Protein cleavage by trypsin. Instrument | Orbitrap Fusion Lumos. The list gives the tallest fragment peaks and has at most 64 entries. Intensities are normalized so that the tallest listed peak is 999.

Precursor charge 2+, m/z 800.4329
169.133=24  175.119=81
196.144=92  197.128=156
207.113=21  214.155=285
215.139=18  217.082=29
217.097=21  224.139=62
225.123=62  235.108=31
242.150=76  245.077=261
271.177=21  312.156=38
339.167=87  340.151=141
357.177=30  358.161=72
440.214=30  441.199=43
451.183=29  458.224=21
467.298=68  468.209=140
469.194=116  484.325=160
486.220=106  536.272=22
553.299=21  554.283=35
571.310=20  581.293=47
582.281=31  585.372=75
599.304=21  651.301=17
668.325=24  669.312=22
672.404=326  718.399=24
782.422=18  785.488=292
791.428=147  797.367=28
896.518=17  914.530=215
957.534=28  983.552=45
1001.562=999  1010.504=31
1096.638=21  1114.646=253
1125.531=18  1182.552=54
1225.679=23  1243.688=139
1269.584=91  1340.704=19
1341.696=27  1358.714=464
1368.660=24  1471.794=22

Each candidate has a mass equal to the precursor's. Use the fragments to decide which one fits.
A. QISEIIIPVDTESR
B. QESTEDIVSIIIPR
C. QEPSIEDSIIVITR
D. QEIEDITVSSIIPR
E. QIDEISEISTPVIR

(E)
Number of matched b and y ions: 6 for A, 2 for B, 2 for C, 4 for D and 15 for E.

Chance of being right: 99%
Annotation:
ion	m/z
int(PV-CO)	169.133
y1	175.119
int(PV)	197.128
a2	214.155
int(SE)	217.082
b2-H2O	224.139
b2-NH3	225.123
b2	242.150
int(DE)	245.077
y2-NH3	271.177
b3-H2O	339.167
b3-NH3	340.151
b3	357.177
int(IDE)	358.161
a4	458.224
y4-NH3	467.298
b4-H2O	468.209
b4-NH3	469.194
y4	484.325
b4	486.220
a5	571.310
b5-H2O	581.293
b5-NH3	582.281
y5	585.372
b5	599.304
b6-H2O	668.325
b6-NH3	669.312
y6	672.404
y7	785.488
parent-H2O^2+	791.428
b7-H2O	797.367
y8-H2O	896.518
y8	914.530
y9-H2O	983.552
y9	1001.562
y10-H2O	1096.638
y10	1114.646
y11-H2O	1225.679
y11	1243.688
y12-H2O	1340.704
y12-NH3	1341.696
y12	1358.714
y13	1471.794